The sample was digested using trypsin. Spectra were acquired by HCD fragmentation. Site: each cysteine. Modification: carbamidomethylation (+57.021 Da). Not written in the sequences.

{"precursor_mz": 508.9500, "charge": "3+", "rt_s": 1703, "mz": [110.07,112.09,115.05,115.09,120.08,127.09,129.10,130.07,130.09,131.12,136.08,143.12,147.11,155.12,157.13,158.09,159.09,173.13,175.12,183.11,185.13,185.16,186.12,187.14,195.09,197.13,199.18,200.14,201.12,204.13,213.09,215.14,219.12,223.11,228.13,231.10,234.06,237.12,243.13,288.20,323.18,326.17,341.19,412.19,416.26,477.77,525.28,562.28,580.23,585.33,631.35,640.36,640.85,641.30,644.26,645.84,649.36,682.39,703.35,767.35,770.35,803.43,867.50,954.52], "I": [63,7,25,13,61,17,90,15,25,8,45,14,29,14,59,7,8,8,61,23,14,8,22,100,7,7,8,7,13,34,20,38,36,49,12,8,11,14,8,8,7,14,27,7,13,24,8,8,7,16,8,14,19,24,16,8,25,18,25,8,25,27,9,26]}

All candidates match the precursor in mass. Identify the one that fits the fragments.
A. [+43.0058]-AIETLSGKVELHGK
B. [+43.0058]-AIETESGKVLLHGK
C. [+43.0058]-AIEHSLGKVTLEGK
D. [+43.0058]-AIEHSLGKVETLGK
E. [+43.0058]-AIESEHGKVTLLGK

Which one? A, [+43.0058]-AIETLSGKVELHGK. Matches among the b and y ions: 9 for A, 6 for B, 5 for C, 5 for D and 5 for E.

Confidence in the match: 0.99
Ions assigned: y1 at 147.11; y2 at 204.13; y3 at 341.19; y6 at 682.39; y8 at 867.50; y9++ at 477.77; y12++ at 649.36; b1 at 115.05; b2 at 228.13; y1-H2O at 129.10; y1-NH3 at 130.09; y2-H2O at 186.12; y3-H2O at 323.18; y12-H2O++ at 640.36; a2 at 200.14; Imm-H at 110.07; y12-H2O++ iso1 at 640.85